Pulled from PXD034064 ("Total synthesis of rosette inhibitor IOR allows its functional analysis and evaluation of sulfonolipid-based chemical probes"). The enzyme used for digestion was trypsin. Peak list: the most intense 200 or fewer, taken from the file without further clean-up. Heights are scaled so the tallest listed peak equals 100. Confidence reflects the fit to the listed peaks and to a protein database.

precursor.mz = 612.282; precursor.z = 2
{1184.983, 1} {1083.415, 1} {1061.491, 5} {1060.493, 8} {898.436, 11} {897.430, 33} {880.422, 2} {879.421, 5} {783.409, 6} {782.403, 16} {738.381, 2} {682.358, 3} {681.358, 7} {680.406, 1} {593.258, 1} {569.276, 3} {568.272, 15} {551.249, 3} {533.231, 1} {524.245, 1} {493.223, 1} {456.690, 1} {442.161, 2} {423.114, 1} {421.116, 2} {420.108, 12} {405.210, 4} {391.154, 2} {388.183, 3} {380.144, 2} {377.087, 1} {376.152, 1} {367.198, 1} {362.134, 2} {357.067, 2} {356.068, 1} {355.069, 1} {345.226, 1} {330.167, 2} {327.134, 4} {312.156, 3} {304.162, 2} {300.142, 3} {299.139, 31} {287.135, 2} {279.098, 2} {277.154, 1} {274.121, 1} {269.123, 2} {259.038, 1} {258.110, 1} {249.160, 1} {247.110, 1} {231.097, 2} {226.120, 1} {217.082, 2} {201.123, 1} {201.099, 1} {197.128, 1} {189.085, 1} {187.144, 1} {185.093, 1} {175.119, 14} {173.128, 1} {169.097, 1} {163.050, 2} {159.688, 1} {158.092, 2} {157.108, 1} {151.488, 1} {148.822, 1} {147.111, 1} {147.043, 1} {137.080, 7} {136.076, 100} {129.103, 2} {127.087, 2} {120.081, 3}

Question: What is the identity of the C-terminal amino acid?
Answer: R, that is, arginine.

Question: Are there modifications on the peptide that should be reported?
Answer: None.

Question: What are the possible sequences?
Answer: YYDTIYTER (99%)

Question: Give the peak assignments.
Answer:
136.076  imm Y
137.080  imm Y isotope
157.108  y1-H2O
158.092  y1-NH3
175.119  y1
189.085  internal DT-CO
217.082  internal DT
231.097  internal TE
249.160  internal IY-CO
277.154  internal IY
279.098  internal YD
287.135  y2-NH3
299.139  a2
300.142  a2 isotope
304.162  y2
312.156  internal DTI-H2O
327.134  b2
330.167  internal DTI
362.134  internal YDT-H2O
380.144  internal YDT
388.183  y3-NH3
405.210  y3
442.161  b3
551.249  y4-NH3
568.272  y4
569.276  y4 isotope
681.358  y5
682.358  y5 isotope
782.403  y6
783.409  y6 isotope
879.421  y7-H2O
880.422  y7-H2O isotope
897.430  y7
898.436  y7 isotope
1060.493  y8
1061.491  y8 isotope